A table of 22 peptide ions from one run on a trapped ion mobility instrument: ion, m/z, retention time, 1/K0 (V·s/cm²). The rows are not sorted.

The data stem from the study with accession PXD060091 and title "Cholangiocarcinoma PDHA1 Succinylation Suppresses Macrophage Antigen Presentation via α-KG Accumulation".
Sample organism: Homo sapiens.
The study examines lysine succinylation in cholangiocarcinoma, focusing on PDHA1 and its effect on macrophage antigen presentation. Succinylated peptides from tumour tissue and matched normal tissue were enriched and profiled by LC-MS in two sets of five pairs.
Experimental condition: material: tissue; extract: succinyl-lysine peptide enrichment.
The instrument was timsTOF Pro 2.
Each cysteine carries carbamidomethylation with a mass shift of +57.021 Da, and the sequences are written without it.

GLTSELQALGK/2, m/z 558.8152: 37.3 min, 1/K0 0.896
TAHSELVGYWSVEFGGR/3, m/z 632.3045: 45.4 min, 1/K0 0.872
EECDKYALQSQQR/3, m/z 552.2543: 10.0 min, 1/K0 0.806
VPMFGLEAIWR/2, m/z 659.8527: 57.9 min, 1/K0 0.973
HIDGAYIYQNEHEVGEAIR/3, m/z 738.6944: 28.8 min, 1/K0 0.997
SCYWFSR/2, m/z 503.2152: 31.8 min, 1/K0 0.838
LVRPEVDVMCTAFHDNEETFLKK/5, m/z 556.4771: 41.5 min, 1/K0 0.863
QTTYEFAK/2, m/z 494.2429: 16.3 min, 1/K0 0.863
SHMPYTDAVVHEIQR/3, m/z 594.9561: 27.7 min, 1/K0 0.891
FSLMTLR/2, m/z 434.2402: 42.8 min, 1/K0 0.820
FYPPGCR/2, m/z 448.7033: 14.9 min, 1/K0 0.793
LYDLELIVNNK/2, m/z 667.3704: 48.4 min, 1/K0 0.983
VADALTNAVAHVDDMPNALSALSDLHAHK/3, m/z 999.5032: 52.3 min, 1/K0 1.167
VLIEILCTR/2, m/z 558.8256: 46.3 min, 1/K0 0.906
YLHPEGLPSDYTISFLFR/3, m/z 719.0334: 56.1 min, 1/K0 0.923
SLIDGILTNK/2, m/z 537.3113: 43.9 min, 1/K0 0.862
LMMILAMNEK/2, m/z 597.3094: 47.2 min, 1/K0 0.920
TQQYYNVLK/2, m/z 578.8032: 25.0 min, 1/K0 0.913
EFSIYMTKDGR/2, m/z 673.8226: 27.5 min, 1/K0 1.002
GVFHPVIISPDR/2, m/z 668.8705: 32.9 min, 1/K0 0.964
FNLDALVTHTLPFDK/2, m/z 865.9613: 54.8 min, 1/K0 1.168
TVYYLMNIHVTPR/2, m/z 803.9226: 42.1 min, 1/K0 1.099